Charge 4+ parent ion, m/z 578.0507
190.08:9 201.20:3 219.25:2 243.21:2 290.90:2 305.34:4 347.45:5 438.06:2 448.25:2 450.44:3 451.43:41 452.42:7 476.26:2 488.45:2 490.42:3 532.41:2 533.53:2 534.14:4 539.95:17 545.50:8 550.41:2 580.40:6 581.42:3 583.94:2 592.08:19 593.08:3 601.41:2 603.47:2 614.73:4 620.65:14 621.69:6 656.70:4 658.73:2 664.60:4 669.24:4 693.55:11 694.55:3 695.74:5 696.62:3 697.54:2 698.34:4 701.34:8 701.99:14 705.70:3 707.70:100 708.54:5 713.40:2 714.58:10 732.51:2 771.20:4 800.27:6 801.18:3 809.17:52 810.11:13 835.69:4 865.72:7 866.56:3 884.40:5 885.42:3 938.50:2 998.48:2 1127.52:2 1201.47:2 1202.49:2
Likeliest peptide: [+42.0106]-M[+15.9949]EELHGENEGK[+304.2054]LEK[+304.2054] (prob. 99%)
Modifications: acetylation on the N-terminus, oxidation on M1, an iTRAQ 8-plex tag on K11 and an iTRAQ 8-plex tag on K14 | Elemental formula: C84[13C]14H161N25[15N]2O34S | Theoretical neutral mass: 2308.1830 Da | Precursor mass error: -4.0 ppm | Explained intensity: 64% | Bond coverage: 9 of 13 | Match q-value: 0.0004 | Measured neutral mass: 2308.174 Da | Residues whose order the peaks leave open: L4-H5, G6-E7, G10-K11
Peak labels: b1 = 190.08, y3^2+ = 347.45, b3 = 448.25, y1 = 451.43, y1 isotope = 452.42, b11^3+ = 539.95, y2 = 580.40, y2 isotope = 581.42, y5^2+ = 592.08, b13^3+ = 620.65, y3 = 693.55, y3 isotope = 694.55, b5 = 698.34, y13^3+ = 707.70, y7^2+ = 713.40, b11^2+ = 809.17, b7 = 884.40, b7 isotope = 885.42, b8 = 998.48, b9 = 1127.52

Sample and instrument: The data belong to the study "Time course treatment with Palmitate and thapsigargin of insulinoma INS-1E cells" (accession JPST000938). Sample organism: Rattus rattus. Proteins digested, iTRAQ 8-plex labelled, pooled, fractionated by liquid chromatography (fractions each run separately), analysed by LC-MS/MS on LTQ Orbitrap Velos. The sample: material: INS-1E insulinoma cells; strain: INS-1E. The protein sample was treated with trypsin for digestion. Mass spectrometer LTQ Orbitrap Velos, fragmentation CID. Fragment masses are of low resolution, good to about 0.5 m/z.